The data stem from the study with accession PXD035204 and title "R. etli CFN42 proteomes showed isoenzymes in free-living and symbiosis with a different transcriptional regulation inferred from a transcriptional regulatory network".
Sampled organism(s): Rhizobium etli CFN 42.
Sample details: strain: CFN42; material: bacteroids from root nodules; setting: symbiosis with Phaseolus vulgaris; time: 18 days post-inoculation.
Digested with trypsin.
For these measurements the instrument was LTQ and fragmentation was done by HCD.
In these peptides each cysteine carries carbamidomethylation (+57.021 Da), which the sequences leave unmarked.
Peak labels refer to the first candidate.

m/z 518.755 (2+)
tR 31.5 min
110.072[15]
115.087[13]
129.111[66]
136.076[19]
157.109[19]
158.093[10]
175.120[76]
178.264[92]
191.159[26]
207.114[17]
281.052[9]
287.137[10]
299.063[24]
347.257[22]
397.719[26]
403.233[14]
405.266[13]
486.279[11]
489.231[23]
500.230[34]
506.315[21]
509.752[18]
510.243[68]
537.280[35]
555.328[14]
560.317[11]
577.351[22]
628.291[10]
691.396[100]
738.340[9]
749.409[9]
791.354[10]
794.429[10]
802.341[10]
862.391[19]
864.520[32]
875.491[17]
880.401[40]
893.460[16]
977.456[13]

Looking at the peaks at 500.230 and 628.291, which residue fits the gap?
That is a gap of 128.061, so it matches glutamine (Q) (residue mass 128.059).

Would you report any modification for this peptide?
No modifications to list.

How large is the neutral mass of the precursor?
Mass (neutral) 1035.495 Da, computed as (m/z − 1.00728) × 2.

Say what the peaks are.
y1 +R (175.12) | y4 +QYA (537.28) | y7 +PMD (880.40) | b4 (500.23) | b5 +Q (628.29) | b6 +Y (791.35) | b7 +A (862.39) | y1-H2O (157.11) | y1-NH3 (158.09) | precursor-H2O^2 (509.75) | precursor-NH3^2 (510.24) | immonium Y (136.08)

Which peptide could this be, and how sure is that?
{"RPMDQYAR": 0.99}

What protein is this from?
Hypothetical conserved protein (RHE_CH04079, Q2K2W4), residues 138 to 145.

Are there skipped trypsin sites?
Count: 0.

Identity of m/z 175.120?
The m/z 175.120 peak is y1, meaning the last residue (R), charge 1+.